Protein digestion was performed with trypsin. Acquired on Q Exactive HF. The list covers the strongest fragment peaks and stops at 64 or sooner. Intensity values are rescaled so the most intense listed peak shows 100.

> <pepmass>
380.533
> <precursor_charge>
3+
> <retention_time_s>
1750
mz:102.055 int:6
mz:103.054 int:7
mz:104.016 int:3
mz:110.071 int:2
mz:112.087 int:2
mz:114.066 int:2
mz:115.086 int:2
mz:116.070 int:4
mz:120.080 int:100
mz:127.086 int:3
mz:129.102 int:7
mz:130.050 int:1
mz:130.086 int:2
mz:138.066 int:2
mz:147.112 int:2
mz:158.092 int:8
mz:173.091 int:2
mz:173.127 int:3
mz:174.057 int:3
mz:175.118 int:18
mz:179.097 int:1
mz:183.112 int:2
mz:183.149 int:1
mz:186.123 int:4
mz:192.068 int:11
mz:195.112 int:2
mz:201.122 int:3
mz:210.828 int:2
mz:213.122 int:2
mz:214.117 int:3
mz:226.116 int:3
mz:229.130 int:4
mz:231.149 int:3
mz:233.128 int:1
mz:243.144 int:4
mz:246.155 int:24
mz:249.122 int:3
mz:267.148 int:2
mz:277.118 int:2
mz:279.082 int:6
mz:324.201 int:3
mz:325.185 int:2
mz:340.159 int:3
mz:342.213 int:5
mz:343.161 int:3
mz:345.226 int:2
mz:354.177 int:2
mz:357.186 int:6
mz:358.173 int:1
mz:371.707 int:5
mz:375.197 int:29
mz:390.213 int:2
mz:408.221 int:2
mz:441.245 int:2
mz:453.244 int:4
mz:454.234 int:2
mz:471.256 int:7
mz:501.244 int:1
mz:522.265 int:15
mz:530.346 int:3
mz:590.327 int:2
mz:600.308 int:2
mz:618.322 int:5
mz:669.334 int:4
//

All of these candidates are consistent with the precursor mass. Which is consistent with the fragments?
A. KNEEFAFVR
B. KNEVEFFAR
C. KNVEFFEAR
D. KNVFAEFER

KNVEFFEAR, listed as C.

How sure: confident, 99%
Peak annotations: 175.118 y1, 246.155 y2, 375.197 y3, 522.265 y4, 669.334 y5, 243.144 b2, 342.213 b3, 471.256 b4, 618.322 b5, 158.092 y1-NH3, 229.130 y2-NH3, 357.186 y3-H2O, 358.173 y3-NH3, 179.097 y3-H2O^2, 226.116 b2-NH3, 324.201 b3-H2O, 325.185 b3-NH3, 453.244 b4-H2O, 600.308 b5-H2O, 590.327 a5, 186.123 int(NV-CO), 214.117 int(NV), 249.122 int(EF-CO), 277.118 int(EF), 343.161 int(NVE), 102.055 Imm-E, 112.087 Imm-R-NH3, 120.080 Imm-F